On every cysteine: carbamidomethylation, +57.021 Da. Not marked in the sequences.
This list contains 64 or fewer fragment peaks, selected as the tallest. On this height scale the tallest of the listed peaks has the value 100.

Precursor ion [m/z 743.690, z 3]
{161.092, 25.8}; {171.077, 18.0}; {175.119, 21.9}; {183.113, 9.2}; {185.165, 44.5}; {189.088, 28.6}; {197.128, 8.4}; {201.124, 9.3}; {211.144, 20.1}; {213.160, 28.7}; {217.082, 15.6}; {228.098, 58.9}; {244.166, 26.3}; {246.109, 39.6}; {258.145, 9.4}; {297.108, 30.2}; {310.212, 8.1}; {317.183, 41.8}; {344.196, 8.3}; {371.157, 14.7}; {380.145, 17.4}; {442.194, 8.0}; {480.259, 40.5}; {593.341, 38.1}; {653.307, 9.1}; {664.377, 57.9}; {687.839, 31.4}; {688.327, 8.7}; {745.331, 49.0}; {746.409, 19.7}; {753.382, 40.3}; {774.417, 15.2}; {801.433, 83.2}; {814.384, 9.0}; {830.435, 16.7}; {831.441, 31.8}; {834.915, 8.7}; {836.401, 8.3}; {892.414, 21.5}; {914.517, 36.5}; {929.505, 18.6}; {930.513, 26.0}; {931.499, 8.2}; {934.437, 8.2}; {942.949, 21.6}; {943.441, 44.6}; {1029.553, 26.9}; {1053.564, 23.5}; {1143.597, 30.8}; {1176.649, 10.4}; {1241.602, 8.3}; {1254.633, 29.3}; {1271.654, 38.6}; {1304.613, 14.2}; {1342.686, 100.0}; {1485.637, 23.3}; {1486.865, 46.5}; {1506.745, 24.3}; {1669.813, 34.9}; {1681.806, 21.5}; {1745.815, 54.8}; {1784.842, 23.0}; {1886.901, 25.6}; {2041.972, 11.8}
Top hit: TSGVTDYYAQNDLHALYAAR [99%]
Modifications: none | Elemental formula: C98H145N27O33 | Monoisotopic mass: 2228.0498 Da | Intensity explained: 49% | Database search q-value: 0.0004 | Protein match: methylcrotonoyl-CoA carboxylase (NEMVEDRAFT_v1g204823, A7S0B5) | Species: Nematostella vectensis | Neutral mass: 2228.048 Da
Labelled peaks: 161.092 -> a2, 171.077 -> b2-H2O, 175.119 -> y1, 183.113 -> internal VT-H2O, 189.088 -> b2, 201.124 -> internal VT, 217.082 -> internal TD, 228.098 -> b3-H2O, 246.109 -> b3, 258.145 -> internal GVT, 380.145 -> internal TDY, 480.259 -> y4, 593.341 -> y5, 664.377 -> y6, 753.382 -> y13²⁺, 801.433 -> y7, 834.915 -> y14²⁺, 892.414 -> y15²⁺, 914.517 -> y8, 934.437 -> y16-NH3²⁺, 942.949 -> y16²⁺, 1029.553 -> y9, 1143.597 -> y10, 1254.633 -> y11-NH3, 1271.654 -> y11, 1342.686 -> y12

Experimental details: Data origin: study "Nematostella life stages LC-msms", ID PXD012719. Taxonomy: Nematostella vectensis. enzyme=trypsin. Data were collected on Q Exactive. Fragment m/z values are singly charged equivalents where a charge could be assigned, and as recorded otherwise.